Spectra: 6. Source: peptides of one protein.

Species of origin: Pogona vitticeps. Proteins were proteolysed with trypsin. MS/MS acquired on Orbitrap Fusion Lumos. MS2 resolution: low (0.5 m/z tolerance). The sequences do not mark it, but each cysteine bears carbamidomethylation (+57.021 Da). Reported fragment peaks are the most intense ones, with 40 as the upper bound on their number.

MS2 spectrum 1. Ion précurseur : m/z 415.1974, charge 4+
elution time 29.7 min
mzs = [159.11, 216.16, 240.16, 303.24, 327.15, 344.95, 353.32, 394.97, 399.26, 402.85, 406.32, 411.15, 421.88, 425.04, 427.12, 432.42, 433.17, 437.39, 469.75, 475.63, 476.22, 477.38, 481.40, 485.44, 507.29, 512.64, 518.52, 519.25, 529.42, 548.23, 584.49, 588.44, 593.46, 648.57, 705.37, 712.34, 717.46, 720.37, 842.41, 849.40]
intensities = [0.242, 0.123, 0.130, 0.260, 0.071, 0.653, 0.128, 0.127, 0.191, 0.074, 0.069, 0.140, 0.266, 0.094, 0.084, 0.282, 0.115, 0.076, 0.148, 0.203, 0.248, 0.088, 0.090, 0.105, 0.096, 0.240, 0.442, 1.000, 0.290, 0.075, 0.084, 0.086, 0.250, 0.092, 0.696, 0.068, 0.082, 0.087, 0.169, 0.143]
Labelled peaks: y4 = 519.25; y5 = 705.37; b6++ = 344.95; y8++ = 529.42; y6++ = 421.88; y2 = 303.24; y9++ = 593.46; imm W = 159.11; y6 = 842.41; y5++ or y8+++ = 353.32; b2 = 216.16; b3-H2O = 327.15
Plausible peptides: {"SQEQKSQHWSEQR": 0.99}

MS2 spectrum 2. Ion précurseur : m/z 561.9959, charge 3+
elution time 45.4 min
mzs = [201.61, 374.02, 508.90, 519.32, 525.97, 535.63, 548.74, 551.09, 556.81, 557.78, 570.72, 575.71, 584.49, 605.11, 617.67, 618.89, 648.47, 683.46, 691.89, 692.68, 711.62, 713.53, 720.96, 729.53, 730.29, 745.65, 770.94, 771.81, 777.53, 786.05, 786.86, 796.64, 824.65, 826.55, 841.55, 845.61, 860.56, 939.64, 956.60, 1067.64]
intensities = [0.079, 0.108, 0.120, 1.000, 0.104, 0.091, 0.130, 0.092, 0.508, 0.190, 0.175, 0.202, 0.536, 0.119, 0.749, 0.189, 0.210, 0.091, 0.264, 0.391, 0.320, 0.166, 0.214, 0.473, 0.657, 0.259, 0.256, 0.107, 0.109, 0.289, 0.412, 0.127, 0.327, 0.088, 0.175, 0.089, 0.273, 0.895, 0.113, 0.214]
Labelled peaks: b8 = 939.64; y5 = 617.67; y12++ = 729.53; b7 = 824.65; b6 = 711.62; y13++ = 786.05; y7 = 860.56; y6 = 745.65; b9 = 1067.64; a6 = 683.46
Plausible peptides: {"LLAREQLDKVTIER": 0.99}

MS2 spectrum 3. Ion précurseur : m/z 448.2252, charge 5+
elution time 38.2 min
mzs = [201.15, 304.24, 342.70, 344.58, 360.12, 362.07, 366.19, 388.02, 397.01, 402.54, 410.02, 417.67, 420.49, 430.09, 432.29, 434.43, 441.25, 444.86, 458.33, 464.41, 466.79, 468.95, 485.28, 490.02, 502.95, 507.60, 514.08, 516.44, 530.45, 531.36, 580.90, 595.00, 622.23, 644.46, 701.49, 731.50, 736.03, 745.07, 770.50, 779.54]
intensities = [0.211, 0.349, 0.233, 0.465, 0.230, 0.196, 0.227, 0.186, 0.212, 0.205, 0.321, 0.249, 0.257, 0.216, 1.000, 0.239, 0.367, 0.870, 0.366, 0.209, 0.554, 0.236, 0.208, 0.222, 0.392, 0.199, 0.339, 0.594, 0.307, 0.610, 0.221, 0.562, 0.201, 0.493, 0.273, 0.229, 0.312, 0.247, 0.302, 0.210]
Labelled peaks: y3 = 432.29; parent-H2O^5 = 444.86; y4 = 531.36; y9++ = 516.44; y8++ = 466.79; y5 = 644.46; y9+++ = 344.58; b12+++ = 502.95; y2 = 304.24; y7++ = 410.02; b11-H2O++ = 701.49; b12-H2O++ = 745.07; y6 = 731.50; b3 = 366.19; y10++ = 580.90; a2 = 201.15; b4-H2O = 485.28; b5-H2O = 622.23
Plausible peptides: {"EVHHHNWHEVNSSLVKER": 0.99}

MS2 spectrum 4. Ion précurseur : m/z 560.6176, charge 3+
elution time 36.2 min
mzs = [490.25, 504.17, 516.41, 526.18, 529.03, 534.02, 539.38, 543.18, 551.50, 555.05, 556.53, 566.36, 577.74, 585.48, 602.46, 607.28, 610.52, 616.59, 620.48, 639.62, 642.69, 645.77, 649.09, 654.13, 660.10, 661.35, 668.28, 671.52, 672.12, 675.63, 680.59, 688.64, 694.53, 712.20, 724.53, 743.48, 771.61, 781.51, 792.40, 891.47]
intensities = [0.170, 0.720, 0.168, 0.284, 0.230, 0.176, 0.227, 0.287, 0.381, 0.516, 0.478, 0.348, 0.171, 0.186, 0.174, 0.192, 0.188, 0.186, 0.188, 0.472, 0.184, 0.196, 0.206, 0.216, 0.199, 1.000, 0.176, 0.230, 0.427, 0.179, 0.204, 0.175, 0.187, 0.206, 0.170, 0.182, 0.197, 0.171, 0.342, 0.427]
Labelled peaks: y7 = 661.35; parent-H2O+++ = 555.05; b8 = 891.47; b5 = 566.36; b7 = 792.40; y14++ = 743.48; b11++ = 602.46
Plausible peptides: {"HGEELPEVKPSTGSGR": 0.98}

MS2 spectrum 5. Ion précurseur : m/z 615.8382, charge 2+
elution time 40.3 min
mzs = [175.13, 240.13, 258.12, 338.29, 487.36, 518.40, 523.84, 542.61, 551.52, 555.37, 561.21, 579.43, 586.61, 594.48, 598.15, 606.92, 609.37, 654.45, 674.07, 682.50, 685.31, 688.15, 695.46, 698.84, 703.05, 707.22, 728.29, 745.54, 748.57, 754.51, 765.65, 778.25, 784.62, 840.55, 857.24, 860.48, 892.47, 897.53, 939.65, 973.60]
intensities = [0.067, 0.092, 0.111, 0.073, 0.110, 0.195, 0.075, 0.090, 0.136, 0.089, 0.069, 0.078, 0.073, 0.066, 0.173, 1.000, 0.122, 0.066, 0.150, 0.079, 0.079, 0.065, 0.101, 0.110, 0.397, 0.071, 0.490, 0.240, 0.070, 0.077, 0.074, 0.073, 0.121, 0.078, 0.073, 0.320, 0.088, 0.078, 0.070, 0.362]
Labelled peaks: parent-H2O++ = 606.92; y8 = 973.60; y7 = 860.48; y6 = 745.54; y4 = 518.40; y9++ = 551.52; b2 = 258.12; y8++ = 487.36; b6-H2O = 695.46; b2-H2O = 240.13; y1 = 175.13
Plausible peptides: {"EQLDKVTIER": 0.99}

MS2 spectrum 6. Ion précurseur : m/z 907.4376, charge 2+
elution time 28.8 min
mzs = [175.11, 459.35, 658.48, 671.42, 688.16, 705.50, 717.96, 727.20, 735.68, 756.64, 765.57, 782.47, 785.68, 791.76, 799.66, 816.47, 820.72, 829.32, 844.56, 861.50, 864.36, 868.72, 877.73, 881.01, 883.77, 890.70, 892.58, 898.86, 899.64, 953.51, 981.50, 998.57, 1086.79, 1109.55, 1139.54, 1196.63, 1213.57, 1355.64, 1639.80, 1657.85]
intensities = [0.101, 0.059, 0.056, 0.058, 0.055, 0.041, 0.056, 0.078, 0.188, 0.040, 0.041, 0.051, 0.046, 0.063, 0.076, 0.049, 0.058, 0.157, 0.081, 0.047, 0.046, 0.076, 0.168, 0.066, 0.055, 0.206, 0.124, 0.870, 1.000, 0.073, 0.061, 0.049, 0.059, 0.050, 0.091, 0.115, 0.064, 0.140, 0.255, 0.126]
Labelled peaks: parent-H2O++ = 898.86; b13 = 1639.80; y11++ = 735.68; b11 = 1355.64; y9-NH3 = 1196.63; y1 = 175.11; b9 = 1139.54; y6-NH3 = 844.56; b8 = 953.51; y9 = 1213.57; y7-NH3 = 981.50; y3 = 459.35; y5-NH3 = 658.48; y8-NH3 = 1109.55; b7 = 816.47; y7 = 998.57; y6 = 861.50
Plausible peptides: {"SQEQKSQHWSEQRR": 0.99}

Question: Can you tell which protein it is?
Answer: Myomesin-2 (MYOM2, A0A6J0SPQ0).

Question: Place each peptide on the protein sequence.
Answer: SQEQKSQHWSEQR (80-92), SQEQKSQHWSEQRR (80-93), LLAREQLDKVTIER (112-125), EQLDKVTIER (116-125), EVHHHNWHEVNSSLVKER (743-760), HGEELPEVKPSTGSGR (1430-1445).

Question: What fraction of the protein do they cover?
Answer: covered=62; length=1454 residues; coverage=4%